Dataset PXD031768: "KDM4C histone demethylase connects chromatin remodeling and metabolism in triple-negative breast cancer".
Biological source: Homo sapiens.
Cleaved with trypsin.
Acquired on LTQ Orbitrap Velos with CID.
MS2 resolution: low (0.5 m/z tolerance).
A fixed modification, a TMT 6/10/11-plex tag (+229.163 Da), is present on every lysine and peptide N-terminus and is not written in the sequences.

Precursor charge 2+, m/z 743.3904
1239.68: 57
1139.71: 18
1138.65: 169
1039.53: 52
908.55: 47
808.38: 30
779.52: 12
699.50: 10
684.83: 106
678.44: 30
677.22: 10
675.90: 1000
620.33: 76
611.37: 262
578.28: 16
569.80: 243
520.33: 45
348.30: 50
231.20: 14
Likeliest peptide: TFTVTEMVTEV (prob. 0.99)
Monoisotopic mass: 1484.7635 Da
Intensity explained: 21%
Bonds covered: 6 of 10
From protein: Immunoglobulin G-binding protein G (spg, P06654)
Marked peaks:
| m/z | ion |
|---|---|
| 348.30 | y3 |
| 578.28 | y5 |
| 808.38 | y7 |
| 678.44 | b4 |
| 779.52 | b5 |
| 908.55 | b6 |
| 1039.53 | b7 |
| 1138.65 | b8 |
| 1239.68 | b9 |
| 1139.71 | b8 isotope |